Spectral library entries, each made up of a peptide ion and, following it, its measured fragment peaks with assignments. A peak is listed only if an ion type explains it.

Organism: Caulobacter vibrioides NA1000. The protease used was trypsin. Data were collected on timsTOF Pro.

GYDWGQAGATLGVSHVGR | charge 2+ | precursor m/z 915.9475
1830.886[100] (prec)
1053.576[14] (y11)
711.388[14] (y7)
1124.616[12] (y12)
555.299[10] (y5)
1309.699[10] (y14)
925.520[10] (y9)
1495.777[9] (y15)
336.118[6] (b3)
778.313[6] (b7)
1610.801[5] (y16)
468.268[5] (y4)
579.218[4] (b5)
331.208[4] (y3)
824.474[4] (y8)
707.277[4] (b6)
522.198[3] (b4)
1253.680[3] (y13 M+1)
1477.752[3] (y15-H2O)
1252.680[2] (y13)
906.373[2] (b9)
996.555[2] (y10)
654.368[2] (y6)
494.201[2] (a4)
232.140[2] (y2)
1120.502[2] (b11)
302.113[2] (internal-DW)
274.117[2] (internal-DW-CO)
750.321[2] (a7)
835.336[2] (b8)
679.280[2] (a6)
1007.421[1] (b10)
1235.657[1] (y13-NH3)
443.200[1] (internal-WGQA)
739.382[1] (y15-H2O++)
1773.870[1] (y17)
551.223[1] (a5)
372.166[1] (internal-WGQ)
Conf.: almost certain

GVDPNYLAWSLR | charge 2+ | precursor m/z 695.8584
560.306[100] (y9++)
632.350[95] (y5)
745.435[68] (y6)
1119.593[45] (y9)
375.237[33] (y3)
908.494[32] (y7)
1235.635[26] (y10 M+1)
1022.546[20] (y8)
1234.627[19] (y10)
646.291[12] (b6)
375.170[11] (internal-PNY)
490.197[9] (internal-DPNY)
551.787[8] (y9-NH3++)
446.246[5] (y7-NH3++)
Conf.: almost certain

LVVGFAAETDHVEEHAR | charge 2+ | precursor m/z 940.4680
1879.932[100] (prec)
834.389[11] (y15++)
512.260[4] (y4)
1293.574[3] (y11)
1365.616[3] (y12 M+1)
647.299[3] (y11++)
246.155[2] (y2)
1364.614[2] (y12)
1093.504[2] (y9)
740.369[2] (y6)
312.225[2] (b3)
877.429[2] (y7)
276.137[1] (internal-GFA)
369.250[1] (b4)
1222.547[1] (y10)
611.778[1] (y10++)
682.806[1] (y12++)
383.216[1] (y3)
602.771[1] (y10-H2O++)
817.897[1] (b15++)
1511.681[1] (y13)
341.258[1] (a4)
658.394[1] (b7)
Conf.: almost certain